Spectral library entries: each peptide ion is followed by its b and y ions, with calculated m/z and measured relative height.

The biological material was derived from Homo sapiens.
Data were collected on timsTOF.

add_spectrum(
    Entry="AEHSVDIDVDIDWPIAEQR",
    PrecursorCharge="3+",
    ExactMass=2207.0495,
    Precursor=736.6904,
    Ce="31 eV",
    mz=[338.146,357.201,434.196,503.257,507.754,524.246,541.243,616.341,655.299,713.394,752.357,867.384,899.473,966.453,1014.500,1081.480,1309.591],
    h=[48,96,22,63,53,31,88,58,59,56,47,100,54,41,37,67,47],
    annotation=["b3","y6^2","b8^2","y4","y8^2","b5","b10^2","y5","b12^2","y6","b7","b8","y7","b9","y8","b10","b12"]
)

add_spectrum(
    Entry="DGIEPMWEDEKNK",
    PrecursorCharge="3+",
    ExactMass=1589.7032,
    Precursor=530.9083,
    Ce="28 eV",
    mz=[259.650,261.156,286.140,389.251,415.182,474.725,512.235,518.293,540.245,588.771,633.320,653.293,709.835,738.345,762.363,948.442,958.398,1079.483,1305.578],
    h=[84,27,100,26,52,99,61,61,57,80,28,45,33,58,81,28,35,28,37],
    annotation=["y4^2","y2","b3","y3","b4","y7^2","b5","y4","y8^2","y9^2","y5","y10^2","y11^2","y12^2","y6","y7","b8","y8","y10"]
)

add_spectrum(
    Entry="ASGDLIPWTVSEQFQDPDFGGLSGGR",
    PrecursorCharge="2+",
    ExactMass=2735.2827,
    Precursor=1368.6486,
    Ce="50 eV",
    mz=[289.162,376.194,444.209,557.293,750.389,865.416,962.469,1040.541,1077.496,1609.724,1696.756],
    h=[58,54,42,100,14,61,12,20,36,14,23],
    annotation=["y3","y4","b5","b6","y8","y9","y10","b10","y11","y15","y16"]
)

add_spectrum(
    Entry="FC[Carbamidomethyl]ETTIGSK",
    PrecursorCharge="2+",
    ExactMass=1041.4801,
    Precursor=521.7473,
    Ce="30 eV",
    mz=[291.166,308.106,404.250,437.149,505.298,606.346,735.388,895.419],
    h=[44,27,23,17,10,47,100,39],
    annotation=["y3","b2","y4","b3","y5","y6","y7","y8"]
)

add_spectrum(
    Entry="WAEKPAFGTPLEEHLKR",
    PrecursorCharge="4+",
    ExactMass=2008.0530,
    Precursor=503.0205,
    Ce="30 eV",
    mz=[303.214,387.166,406.225,416.298,462.767,494.748,511.293,543.274,553.357,561.817,590.328,612.314,663.862,682.399,683.351,699.380,747.907,811.442,876.476,887.441,924.526,1021.579,1122.627,1179.648,1326.716],
    h=[33,58,36,43,29,43,100,16,41,26,26,26,37,29,23,21,54,81,24,27,23,21,30,23,26],
    annotation=["y2","b3","y6^2","y3","y7^2","b9^2","y8^2","b10^2","y4","y9^2","y10^2","b5","y11^2","y5","b6","y12^2","y13^2","y6","y15^2","b8","y7","y8","y9","y10","y11"]
)